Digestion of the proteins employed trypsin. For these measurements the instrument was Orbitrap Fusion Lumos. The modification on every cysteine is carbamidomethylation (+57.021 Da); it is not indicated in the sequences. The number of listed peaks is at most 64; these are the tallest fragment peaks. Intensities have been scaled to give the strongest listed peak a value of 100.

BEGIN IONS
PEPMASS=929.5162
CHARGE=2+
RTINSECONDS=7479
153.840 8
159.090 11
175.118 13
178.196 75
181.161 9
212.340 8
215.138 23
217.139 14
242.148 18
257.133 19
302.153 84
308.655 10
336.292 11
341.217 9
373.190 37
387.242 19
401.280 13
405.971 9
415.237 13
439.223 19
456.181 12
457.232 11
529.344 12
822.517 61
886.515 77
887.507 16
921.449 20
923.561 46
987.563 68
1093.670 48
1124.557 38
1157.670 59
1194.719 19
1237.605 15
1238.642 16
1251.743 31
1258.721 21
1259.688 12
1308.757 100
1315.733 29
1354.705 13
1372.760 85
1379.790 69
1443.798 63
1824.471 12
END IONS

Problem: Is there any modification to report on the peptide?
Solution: Yes, it is modified: oxidation on M13.

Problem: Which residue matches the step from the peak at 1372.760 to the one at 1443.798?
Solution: The gap comes to 71.038. The residue that fits is alanine (A), residue mass 71.037.

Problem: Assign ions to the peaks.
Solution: y1 at 175.12, y4 at 529.34, y7 at 886.52, y8 at 987.56, y10 at 1157.67, y11 at 1258.72, y12 at 1315.73, y13 at 1372.76, y14 at 1443.80, b3 at 302.15, b4 at 415.24, y7-CH4SO at 822.52, y8-CH4SO at 923.56, y10-CH4SO at 1093.67, y11-CH4SO at 1194.72, y12-CH4SO at 1251.74, y13-CH4SO at 1308.76, y14-CH4SO at 1379.79, a4 at 387.24, internal-IAG at 242.15, internal-GMIA at 373.19

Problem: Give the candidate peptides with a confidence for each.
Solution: LGMIAGGTGITPM[Oxidation]LQLIR
Match probability: 99%

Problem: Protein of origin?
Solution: NADH-cytochrome b5 reductase 2 (CYB5R2, Q6BCY4), residues 150 to 167 (not unique: other genes encoding it, 1).

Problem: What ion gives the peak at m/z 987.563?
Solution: The ion y8 gives the peak at m/z 987.563; it corresponds to the last 8 residues (TPMLQLIR), charge 1+.